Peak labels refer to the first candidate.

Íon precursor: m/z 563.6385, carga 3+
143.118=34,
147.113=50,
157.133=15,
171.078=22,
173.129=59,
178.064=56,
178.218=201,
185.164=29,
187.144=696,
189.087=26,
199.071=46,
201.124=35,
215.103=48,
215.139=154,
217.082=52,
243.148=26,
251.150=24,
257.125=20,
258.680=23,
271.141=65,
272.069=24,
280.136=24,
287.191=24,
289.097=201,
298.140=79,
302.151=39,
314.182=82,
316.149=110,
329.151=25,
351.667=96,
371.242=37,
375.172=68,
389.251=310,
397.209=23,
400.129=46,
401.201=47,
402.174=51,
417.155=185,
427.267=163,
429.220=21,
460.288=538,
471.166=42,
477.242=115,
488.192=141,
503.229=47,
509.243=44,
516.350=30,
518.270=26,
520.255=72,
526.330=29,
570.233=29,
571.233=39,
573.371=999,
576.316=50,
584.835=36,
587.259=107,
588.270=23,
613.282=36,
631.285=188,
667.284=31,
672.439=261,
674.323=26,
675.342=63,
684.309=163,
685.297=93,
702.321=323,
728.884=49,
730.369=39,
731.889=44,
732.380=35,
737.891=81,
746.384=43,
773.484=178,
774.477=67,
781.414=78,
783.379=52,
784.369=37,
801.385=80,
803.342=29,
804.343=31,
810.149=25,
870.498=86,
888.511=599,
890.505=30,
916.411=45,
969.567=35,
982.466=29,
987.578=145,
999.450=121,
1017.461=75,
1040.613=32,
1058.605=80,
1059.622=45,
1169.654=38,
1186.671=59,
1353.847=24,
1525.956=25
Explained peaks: 147.113 -> y1 | 316.149 -> b4++ | 351.667 -> b5++ | 503.229 -> b3 | 584.835 -> y11-H2O++ | 613.282 -> b4-H2O | 631.285 -> b4 | 674.323 -> a5 | 684.309 -> b5-H2O | 685.297 -> b5-NH3 | 702.321 -> b5 | 969.567 -> y9-H2O | 987.578 -> y9 | 1040.613 -> y10-H2O | 1058.605 -> y10 | 1169.654 -> y11-NH3 | 1186.671 -> y11
Candidate sequences:
* EMK[GG]QATDLKAAQLK (90%)
Monoisotopic mass: 1687.8927 Da
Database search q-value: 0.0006
Protein: G patch domain-containing protein 1 (GPATCH1, Q9BRR8)
Observed mass: 1687.894 Da
Order not fixed by the main ion series: E1-K3, T6-L13

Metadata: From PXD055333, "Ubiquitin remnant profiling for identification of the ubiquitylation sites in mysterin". Organism of origin: Homo sapiens. Recorded for this sample: strain: HEK293T; material: cells; extract: K-ε-GG ubiquitin remnant peptide enrichment. Digestion protease: trypsin. Acquisition: HCD on Orbitrap Fusion Lumos.